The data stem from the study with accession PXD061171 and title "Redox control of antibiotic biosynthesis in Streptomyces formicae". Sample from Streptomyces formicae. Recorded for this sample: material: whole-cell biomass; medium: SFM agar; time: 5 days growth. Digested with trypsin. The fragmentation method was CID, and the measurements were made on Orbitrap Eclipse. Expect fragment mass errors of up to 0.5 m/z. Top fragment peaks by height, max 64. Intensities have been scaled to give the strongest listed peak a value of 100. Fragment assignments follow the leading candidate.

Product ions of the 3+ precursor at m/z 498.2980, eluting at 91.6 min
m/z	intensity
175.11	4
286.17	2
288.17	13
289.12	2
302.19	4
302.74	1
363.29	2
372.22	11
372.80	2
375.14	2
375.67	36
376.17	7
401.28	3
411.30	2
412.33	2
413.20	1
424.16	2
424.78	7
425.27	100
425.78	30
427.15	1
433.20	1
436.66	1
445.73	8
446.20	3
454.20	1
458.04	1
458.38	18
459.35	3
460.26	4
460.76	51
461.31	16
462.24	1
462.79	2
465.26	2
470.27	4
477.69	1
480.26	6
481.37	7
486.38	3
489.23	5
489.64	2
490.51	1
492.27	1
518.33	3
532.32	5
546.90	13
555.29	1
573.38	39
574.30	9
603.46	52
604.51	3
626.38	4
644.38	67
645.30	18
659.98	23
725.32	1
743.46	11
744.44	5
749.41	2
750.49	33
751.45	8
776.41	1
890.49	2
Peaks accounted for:
175.11 y1
288.17 y2
401.28 y3
458.38 y4
573.38 y5
644.38 y6
743.46 y7
372.22 y7 2+
890.49 y8
445.73 y8 2+
481.37 y9 2+
461.31 b2
532.32 b3
750.49 b5
425.27 b6 2+
460.76 b7 2+
518.33 b8 2+
546.90 b9 2+
659.98 b11 2+
626.38 y6-H2O
603.46 b10 2+ or b4
459.35 y4 isotope
462.24 b2 isotope
574.30 y5 isotope
645.30 y6 isotope
744.44 y7 isotope
751.45 b5 isotope
Plausible peptides: {"(tmtpro)-GVAAFVADGLIR": "99%"}
PTMs: a TMTpro tag on the N-terminus | Theoretical neutral mass: 1491.8734 Da | Precursor error: -0.8 ppm | Bonds covered: 10 of 11 | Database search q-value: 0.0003 | Species: Streptomyces formicae | Observed mass: 1491.872 Da